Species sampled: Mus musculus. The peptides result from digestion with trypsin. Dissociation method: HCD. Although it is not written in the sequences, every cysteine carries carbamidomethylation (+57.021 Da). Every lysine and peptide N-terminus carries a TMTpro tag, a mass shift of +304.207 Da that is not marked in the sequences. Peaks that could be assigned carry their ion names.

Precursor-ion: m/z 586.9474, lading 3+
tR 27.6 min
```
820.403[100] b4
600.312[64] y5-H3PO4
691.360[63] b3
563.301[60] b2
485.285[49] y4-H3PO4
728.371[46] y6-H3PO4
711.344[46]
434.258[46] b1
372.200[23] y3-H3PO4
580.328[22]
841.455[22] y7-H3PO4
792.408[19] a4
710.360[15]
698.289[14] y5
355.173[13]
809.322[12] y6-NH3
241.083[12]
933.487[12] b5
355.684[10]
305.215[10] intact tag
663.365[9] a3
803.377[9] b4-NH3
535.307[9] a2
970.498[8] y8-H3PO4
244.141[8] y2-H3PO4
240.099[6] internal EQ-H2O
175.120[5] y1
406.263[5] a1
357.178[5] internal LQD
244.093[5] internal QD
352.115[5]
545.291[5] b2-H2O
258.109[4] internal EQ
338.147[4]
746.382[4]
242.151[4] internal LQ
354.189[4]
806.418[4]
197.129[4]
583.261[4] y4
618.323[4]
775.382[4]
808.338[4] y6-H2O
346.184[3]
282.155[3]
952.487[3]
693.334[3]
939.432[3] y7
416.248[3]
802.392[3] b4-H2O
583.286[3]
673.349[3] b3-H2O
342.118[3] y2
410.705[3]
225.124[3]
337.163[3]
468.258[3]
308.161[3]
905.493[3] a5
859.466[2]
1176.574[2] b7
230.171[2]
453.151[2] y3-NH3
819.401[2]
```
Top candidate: EEQELQDIQS[Phospho]R (confident)
PTMs: phosphorylation on S10
Error: +2.6 ppm
Matched intensity: 77%
Bond coverage: 9 of 10
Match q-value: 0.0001
Stretches of unproven order: I8-Q9